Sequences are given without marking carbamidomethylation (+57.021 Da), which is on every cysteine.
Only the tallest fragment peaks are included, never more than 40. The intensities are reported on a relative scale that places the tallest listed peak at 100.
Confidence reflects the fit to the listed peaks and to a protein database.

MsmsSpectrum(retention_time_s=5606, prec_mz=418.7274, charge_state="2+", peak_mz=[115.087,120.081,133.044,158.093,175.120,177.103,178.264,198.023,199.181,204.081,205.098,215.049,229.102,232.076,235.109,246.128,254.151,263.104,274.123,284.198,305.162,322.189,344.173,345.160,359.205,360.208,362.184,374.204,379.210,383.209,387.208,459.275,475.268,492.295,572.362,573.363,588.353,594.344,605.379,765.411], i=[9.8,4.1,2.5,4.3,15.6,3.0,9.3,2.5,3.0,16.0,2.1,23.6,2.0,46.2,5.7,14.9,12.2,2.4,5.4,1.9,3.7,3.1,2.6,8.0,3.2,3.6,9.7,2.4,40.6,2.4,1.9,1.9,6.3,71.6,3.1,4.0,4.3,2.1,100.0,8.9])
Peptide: ACLLGFR (very high)
Modifications: only the fixed ones | Molecular formula: C37H61N11O9S | Mass error: +3.3 ppm | Share of listed intensity explained: 80% | Cleavages seen: 6 of 6 | Protein match: Glutamine-dependent NAD(+) synthetase (nadE, Q2K7N5) | Location: 278-284 | Taxon: Rhizobium etli | Order taken from the database: none
Peak annotations:
mz,ion
120.081,Imm-F
133.044,Imm-C(cam)
158.093,y1-17
175.120,y1
177.103,internal GF-28
204.081,a2
205.098,internal GF
232.076,b2
246.128,internal CL-28
274.123,internal CL
284.198,internal LLG
305.162,y2-17
322.189,y2
345.160,b3
362.184,y3-17
379.210,y3
383.209,y6^2
387.208,internal CLL
475.268,y4-17
492.295,y4
588.353,y5-17
605.379,y5
765.411,y6

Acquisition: Sample species: Rhizobium etli CFN 42. Experimental condition: strain: CFN42; material: bacteroids from root nodules; setting: symbiosis with Phaseolus vulgaris; time: 18 days post-inoculation. The proteins underwent trypsin digestion. Which instrument and fragmentation? LTQ and HCD.